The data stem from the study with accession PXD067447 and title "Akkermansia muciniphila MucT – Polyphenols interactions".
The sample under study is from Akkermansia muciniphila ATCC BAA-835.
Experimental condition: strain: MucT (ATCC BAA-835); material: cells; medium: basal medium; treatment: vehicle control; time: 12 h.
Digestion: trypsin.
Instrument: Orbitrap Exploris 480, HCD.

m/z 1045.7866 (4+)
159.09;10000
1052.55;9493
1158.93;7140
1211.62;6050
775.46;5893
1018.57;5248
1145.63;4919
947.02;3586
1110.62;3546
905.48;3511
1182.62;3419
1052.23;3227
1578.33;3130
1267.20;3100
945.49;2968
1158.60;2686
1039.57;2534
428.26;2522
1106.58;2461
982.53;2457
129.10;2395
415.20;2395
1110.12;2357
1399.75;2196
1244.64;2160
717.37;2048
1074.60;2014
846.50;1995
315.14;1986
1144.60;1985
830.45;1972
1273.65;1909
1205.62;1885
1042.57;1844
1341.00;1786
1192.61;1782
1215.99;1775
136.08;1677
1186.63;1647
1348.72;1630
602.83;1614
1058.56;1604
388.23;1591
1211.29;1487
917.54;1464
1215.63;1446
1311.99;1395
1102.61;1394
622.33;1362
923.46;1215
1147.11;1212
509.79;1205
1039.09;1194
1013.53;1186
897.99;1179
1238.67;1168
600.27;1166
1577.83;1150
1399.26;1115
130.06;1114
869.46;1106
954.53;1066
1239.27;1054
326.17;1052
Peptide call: DLWQGGLDELQQTYGSVAAAIAPHALVC[Propionamide]VNAAAPLHPGVR
Reliability: 0.35
Next best: n/a
Peak identities: 428.26 is y4, 775.46 is y7, 388.23 is y7++, 846.50 is y8, 917.54 is y9, 1102.61 is y11, 947.02 is y18++, 982.53 is y19++, 1039.09 is y20++, 1074.60 is y21++, 1110.12 is y22++, 1145.63 is y23++, 1238.67 is y25++, 1267.20 is y26++, 1348.72 is y27++, 1399.26 is y28++, 415.20 is b3, 600.27 is b5, 136.08 is imm(Y), 159.09 is imm(W), 1110.62 is y22++ M+1, 1399.75 is y28++ M+1